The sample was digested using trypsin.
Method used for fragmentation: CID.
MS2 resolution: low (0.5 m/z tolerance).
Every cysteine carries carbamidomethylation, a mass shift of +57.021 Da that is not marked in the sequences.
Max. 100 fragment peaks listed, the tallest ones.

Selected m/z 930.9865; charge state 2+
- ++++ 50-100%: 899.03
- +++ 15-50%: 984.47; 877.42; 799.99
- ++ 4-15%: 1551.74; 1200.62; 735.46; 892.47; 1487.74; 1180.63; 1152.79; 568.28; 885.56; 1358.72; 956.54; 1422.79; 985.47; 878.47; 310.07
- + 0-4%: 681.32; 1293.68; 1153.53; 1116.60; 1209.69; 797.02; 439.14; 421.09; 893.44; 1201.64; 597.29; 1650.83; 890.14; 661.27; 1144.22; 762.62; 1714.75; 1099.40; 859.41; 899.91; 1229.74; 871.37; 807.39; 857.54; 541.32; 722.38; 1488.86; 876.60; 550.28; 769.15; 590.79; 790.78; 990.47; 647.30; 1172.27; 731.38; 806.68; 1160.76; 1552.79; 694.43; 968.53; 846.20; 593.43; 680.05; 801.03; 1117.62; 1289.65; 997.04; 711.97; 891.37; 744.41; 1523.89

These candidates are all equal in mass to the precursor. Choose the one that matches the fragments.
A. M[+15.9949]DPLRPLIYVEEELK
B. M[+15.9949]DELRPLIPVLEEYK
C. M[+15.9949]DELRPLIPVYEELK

Option B: M[+15.9949]DELRPLIPVLEEYK. How many b and y ions match? 7 for A, 22 for B and 16 for C.

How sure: 99%
Annotated peaks: y2 310.07, y3-H2O 421.09, y3 439.14, y4 568.28, b5 661.27, y5 681.32, y12++ 735.46, y13++ 799.99, y7-H2O 859.41, b7 871.37, y7 877.42, y7 13C 878.47, a8 956.54, b8 984.47, b8 13C 985.47, b10 1180.63, y10 1200.62, y10 13C 1201.64, b11 1293.68, b12 1422.79, b13 1551.74, b13 13C 1552.79, b14 1714.75